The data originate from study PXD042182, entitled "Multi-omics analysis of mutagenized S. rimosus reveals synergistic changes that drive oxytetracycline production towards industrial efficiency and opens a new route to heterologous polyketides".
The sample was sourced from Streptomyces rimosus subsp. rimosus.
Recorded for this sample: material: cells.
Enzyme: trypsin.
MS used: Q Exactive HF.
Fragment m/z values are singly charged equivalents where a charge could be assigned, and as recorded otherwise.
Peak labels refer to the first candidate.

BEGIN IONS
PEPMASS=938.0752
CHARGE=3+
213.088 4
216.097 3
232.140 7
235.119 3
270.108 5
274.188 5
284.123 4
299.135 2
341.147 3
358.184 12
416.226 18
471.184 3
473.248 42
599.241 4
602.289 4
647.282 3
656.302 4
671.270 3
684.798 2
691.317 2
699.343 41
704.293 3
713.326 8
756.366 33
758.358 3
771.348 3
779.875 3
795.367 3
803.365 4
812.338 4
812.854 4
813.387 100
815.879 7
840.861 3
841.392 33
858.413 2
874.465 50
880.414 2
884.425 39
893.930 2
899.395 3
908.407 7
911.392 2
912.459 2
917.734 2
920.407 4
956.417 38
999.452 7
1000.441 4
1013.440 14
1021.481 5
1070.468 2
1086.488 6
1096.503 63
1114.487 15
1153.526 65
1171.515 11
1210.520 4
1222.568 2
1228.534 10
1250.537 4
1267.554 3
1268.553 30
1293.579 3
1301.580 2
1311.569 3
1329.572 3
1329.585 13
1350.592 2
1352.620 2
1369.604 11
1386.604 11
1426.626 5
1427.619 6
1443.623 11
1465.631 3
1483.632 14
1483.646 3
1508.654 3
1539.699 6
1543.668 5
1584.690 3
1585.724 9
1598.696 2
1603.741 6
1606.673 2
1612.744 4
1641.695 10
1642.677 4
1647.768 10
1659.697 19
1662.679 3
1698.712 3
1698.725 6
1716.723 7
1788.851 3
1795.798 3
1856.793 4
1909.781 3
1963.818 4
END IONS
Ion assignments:
ion	m/z
y2	232.140
y4	416.226
y5	473.248
y6	602.289
y7	699.343
y8	756.366
y9	813.387
y10	884.425
y11	999.452
y12	1096.503
y13	1153.526
y14	1268.553
y15	1369.604
y16	1426.626
y17	1483.646
y18	1584.690
y19	1641.695
y20	1698.725
y22	1856.793
b4	358.184
b9	713.326
b11	841.392
b12	956.417
b13	1013.440
b14	1114.487
b15	1171.515
b16	1228.534
b17	1329.572
b18	1386.604
b19	1443.623
b21	1659.697
b22	1716.723
y9-H2O	795.367
y14-H2O	1250.537
y17-H2O	1465.631
y19-NH3^2	812.854
y20-H2O^2	840.861
b16-H2O	1210.520
b17-H2O	1311.569
b18-H2O^2	684.798
b21-NH3	1642.677
b22-H2O	1698.712
a14	1086.488
a17	1301.580
PD internal	213.088
GTG internal	216.097
DGP internal	270.108
PDA internal	284.123
PGGS internal	299.135
GPDA internal	341.147
y16 13C	1427.619
Potential peptides: {"GGSRPGGSGGAN(+0.98)GTGGTGGTDGPDAGGPEGPSGR": "99%"}
PTMs: deamidation on N12
Calculated monoisotopic mass: 2811.2040 Da
Precursor error: -0.1 ppm
Bond coverage: 23 of 33
From protein: Peptidase M48 domain-containing protein (SRIMR7_27210, A0ABY3Z8P2)
Protein positions: 342-375
Neutral mass: 2811.204 Da